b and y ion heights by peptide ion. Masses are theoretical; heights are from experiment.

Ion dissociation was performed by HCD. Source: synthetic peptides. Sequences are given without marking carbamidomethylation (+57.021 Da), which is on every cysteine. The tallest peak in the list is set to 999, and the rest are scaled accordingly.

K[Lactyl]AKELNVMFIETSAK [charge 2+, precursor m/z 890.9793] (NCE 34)
147.113 98 y1
218.150 117 y2
272.160 197 b2
305.182 49 y3
400.255 138 b3
406.230 166 y4
428.250 999 b7²⁺
535.272 102 y5
570.292 65 y10²⁺
648.356 142 y6
795.425 83 y7

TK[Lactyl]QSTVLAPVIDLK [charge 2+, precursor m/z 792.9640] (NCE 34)
147.113 220 y1
260.197 216 y2
302.171 896 b2
375.224 193 y3
430.230 345 b3
488.308 180 y4
517.262 30 b4
684.429 999 y6
755.466 482 y7
868.550 497 y8
967.619 218 y9
1068.666 227 y10
1155.698 427 y11
1283.757 250 y12

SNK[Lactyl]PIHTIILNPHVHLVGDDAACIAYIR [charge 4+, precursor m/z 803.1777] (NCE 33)
175.119 251 y1
202.082 83 b2
288.203 98 y2
375.201 23 b6²⁺
402.198 318 b3
425.725 36 b7²⁺
451.266 302 y3
482.267 49 b8²⁺
499.251 27 b4
522.303 999 y4
538.809 32 b9²⁺
635.388 722 y5
652.372 56 b11²⁺
662.322 44 y12²⁺
720.064 38 b19³⁺
749.394 71 b6
758.406 313 b20³⁺
769.428 54 b13²⁺
782.085 71 b21³⁺
787.423 27 y21³⁺
818.962 51 b14²⁺
850.442 82 b7
887.492 207 b15²⁺
944.034 112 b16²⁺
963.526 156 b8
993.568 99 b17²⁺
1076.610 138 b9
1079.592 60 b19²⁺
1137.105 207 b20²⁺
1172.624 192 b21²⁺
1189.694 61 b10
1208.143 169 b22²⁺
1303.737 131 b11
1323.636 60 y12
1636.917 54 b14